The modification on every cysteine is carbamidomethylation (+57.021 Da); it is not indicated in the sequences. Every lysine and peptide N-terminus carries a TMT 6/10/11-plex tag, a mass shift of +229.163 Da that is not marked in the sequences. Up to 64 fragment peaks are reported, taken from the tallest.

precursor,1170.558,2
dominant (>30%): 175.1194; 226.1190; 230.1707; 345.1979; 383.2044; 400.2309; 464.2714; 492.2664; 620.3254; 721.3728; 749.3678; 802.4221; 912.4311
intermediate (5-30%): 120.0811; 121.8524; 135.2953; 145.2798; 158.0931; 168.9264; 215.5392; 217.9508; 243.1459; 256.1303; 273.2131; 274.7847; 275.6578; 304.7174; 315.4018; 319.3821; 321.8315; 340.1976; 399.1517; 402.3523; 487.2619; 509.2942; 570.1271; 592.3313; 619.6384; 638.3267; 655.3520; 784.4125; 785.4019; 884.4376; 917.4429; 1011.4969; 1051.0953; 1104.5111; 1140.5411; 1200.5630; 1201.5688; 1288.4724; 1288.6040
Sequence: DFQEYVEPGEDFPASPQR (very high)
Mods: only the fixed ones | Calculated mass: 2339.0909 Da | Intensity explained: 80% | Bond coverage: 13 of 17 | Protein match: Cytoplasmic dynein 1 light intermediate chain 1 (Dync1li1, Q8R1Q8) | Residues: 193-210 | Organism: Mus musculus | Neutral mass: 2339.101 Da
Peaks accounted for: {"imm(F)": 120.0811, "y1-NH3": 158.0931, "y1": 175.1194, "internal-PQ": 226.1190, "tag ion": 230.1707, "internal-PAS": 256.1303, "b1": 345.1979, "y3-NH3": 383.2044, "internal-PGED": 399.1517, "y3": 400.2309, "a2": 464.2714, "y4": 487.2619, "b2": 492.2664, "a3": 592.3313, "b3": 620.3254, "y6-NH3": 638.3267, "y6": 655.3520, "a4": 721.3728, "b4": 749.3678, "y7-H2O": 784.4125, "y7-NH3": 785.4019, "y7": 802.4221, "a5": 884.4376, "b5": 912.4311, "y8": 917.4429, "b6": 1011.4969, "b7": 1140.5411, "y11": 1200.5630, "y11 iso1": 1201.5688}

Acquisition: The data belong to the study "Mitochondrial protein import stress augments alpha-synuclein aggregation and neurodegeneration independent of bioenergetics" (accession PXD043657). Sample: Mus musculus. The sample: material: spinal cord, Triton X-100 insoluble fraction; extract: 0.5% Triton X-100 insoluble fraction. The protease used was trypsin. Acquisition instrument: Orbitrap Fusion Lumos.